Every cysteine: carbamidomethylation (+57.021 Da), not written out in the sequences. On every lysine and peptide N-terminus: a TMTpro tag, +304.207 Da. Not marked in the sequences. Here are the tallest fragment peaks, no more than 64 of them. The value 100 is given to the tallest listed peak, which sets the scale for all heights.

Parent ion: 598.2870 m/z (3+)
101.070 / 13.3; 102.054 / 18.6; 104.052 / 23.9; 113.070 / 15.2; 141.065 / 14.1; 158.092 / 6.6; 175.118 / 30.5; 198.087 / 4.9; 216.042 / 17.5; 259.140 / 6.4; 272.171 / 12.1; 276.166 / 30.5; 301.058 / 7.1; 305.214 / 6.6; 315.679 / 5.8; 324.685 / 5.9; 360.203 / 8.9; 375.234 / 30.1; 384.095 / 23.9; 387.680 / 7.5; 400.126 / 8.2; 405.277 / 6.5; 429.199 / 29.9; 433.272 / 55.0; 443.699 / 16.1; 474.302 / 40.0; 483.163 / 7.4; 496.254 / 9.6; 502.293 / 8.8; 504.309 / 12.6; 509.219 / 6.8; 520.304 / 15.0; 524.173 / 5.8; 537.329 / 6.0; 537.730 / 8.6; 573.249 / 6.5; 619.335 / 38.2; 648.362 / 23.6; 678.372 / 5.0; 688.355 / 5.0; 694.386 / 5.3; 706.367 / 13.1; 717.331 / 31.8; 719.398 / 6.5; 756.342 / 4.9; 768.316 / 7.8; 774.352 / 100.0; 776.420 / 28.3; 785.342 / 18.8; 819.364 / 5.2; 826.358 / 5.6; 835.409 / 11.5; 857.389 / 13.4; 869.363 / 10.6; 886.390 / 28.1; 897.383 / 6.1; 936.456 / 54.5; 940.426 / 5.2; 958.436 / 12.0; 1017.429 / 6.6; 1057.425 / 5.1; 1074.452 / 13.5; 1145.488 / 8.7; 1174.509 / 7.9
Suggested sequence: GASQAGMTGY[+79.9663]GRPR
Confidence: 99%
Molecular formula: C65[13C]7H119N22[15N]2O25PS; Calculated monoisotopic mass: 1791.8412 Da; Explained intensity: 39%; From protein: Transgelin (TAGLN, Q01995); Residues: 184-197; Organism: Homo sapiens
Matched peaks: y1 at 175.12, y2 at 272.17, y6 at 785.34, y7 at 886.39, y7++ at 443.70, y8 at 1017.43, y8++ at 509.22, y9 at 1074.45, y9++ at 537.73, y10 at 1145.49, y10++ at 573.25, b2 at 433.27, b3 at 520.30, b4 at 648.36, b5 at 719.40, b6 at 776.42, y1-NH3 at 158.09, y6-NH3 at 768.32, y7-NH3 at 869.36, y9-NH3 at 1057.43, b3-H2O at 502.29, a2 at 405.28, imm Q at 101.07, imm M at 104.05, imm Y(ph) at 216.04, tag ion at 305.21

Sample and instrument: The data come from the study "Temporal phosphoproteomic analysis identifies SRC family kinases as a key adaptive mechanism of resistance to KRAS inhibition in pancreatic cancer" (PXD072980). organism=Homo sapiens. Recorded for this sample: strain: SU.86.86; material: pancreatic cancer cells. The proteins were cleaved with trypsin. Instrument and fragmentation method: Orbitrap Exploris 480, HCD.